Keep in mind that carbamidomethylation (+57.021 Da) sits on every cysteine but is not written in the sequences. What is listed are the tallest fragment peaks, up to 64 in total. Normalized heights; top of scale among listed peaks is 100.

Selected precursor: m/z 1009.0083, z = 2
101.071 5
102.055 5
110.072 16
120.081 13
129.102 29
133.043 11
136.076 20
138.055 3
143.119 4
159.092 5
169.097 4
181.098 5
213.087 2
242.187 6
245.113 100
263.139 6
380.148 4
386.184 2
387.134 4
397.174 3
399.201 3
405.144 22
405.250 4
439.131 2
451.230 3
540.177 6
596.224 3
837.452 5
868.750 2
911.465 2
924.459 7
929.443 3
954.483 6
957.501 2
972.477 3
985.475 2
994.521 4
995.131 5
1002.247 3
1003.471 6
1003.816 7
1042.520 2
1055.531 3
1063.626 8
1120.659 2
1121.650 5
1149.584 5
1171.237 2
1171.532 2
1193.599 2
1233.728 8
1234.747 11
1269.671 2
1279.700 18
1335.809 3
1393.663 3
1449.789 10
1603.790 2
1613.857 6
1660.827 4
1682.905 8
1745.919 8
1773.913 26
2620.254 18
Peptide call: GIPAGNIREVLITDYCPE
Reliability: high, 90%
Modifications: only the fixed ones | Elemental formula: C88H141N23O29S | Calculated mass: 2015.9986 Da | Precursor error: +1.7 ppm | Bonds covered: 5 of 17 | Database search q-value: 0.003 | From protein: Odorant-binding protein 1a (Obp1a, Q9D3H2) | Species: Mus musculus | Measured neutral mass: 2016.002 Da
Fragment annotation:
102.06: E immonium
133.04: C(cam) immonium
136.08: Y immonium
143.12: a2
245.11: y2
380.15: internal TDY
387.13: y3-H2O
405.14: y3
439.13: internal DYC
540.18: internal TDYC
1120.66: b11
1233.73: b12
1449.79: b14
1603.79: y13-H2O

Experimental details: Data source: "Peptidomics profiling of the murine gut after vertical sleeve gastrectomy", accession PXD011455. The sample analysed here came from Mus musculus. The study asks whether raised plasma GLP-1 and PYY after bariatric surgery come from changes in gut hormone production. Peptides were profiled in stomach, intestinal regions and pancreas of mice after vertical sleeve gastrectomy or sham surgery. Which protease was used? None; the peptides were measured undigested. Instrument used: Q Exactive.